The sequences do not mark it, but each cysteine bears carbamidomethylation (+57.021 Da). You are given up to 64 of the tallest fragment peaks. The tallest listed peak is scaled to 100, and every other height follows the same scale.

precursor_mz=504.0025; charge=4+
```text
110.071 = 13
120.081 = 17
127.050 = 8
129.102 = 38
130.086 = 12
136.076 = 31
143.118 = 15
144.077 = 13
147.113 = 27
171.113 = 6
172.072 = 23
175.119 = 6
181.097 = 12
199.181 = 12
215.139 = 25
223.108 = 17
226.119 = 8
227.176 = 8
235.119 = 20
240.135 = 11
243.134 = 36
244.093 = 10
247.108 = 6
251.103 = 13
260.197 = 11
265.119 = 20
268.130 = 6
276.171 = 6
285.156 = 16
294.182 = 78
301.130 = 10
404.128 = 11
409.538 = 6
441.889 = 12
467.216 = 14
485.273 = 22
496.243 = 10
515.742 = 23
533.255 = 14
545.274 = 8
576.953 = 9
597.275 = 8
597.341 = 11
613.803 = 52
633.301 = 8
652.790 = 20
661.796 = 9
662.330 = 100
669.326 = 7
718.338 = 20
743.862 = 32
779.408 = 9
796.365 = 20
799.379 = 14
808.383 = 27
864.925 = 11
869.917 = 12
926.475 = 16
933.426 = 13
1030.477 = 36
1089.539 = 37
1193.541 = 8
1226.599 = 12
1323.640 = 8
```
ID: NGLLEYPHYTRPYN(deam)FK, probability 99%
Elemental formula: C95H133N23O26
Theoretical neutral mass: 2011.9792 Da
Explained intensity: 69%
Bond coverage: 11 of 15
Annotation: {"y1": 147.113, "y2": 294.182, "y5": 669.326, "y7": 926.475, "y8": 1089.539, "y8 2+": 545.274, "y9": 1226.599, "y9 2+": 613.803, "y9 3+": 409.538, "y10 2+": 662.330, "y10 3+": 441.889, "y11 2+": 743.862, "y11 3+": 496.243, "y12 2+": 808.383, "y13 2+": 864.925, "y13 3+": 576.953, "b2": 172.072, "b3": 285.156, "y1-H2O": 129.102, "y1-NH3": 130.086, "y2-H2O": 276.171, "y12-H2O 2+": 799.379, "b3-NH3": 268.130, "a2": 144.077, "internal-GL-CO": 143.118, "internal-GL": 171.113, "internal-LL-CO": 199.181, "internal-LE-CO": 215.139, "internal-LL": 227.176, "internal-PH": 235.119, "internal-LE": 243.134, "internal-YT-H2O": 247.108, "internal-YT": 265.119, "internal-HY": 301.130, "imm. H": 110.071, "imm. F": 120.081, "imm. Y": 136.076}

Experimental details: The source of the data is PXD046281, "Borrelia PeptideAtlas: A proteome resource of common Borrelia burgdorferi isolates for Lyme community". Sampled organism(s): Borreliella burgdorferi. Sample conditions: run type: fraction series; strain: B31-5A4; extract: total proteome, high pH reversed-phase fractionation; fraction: fraction 7.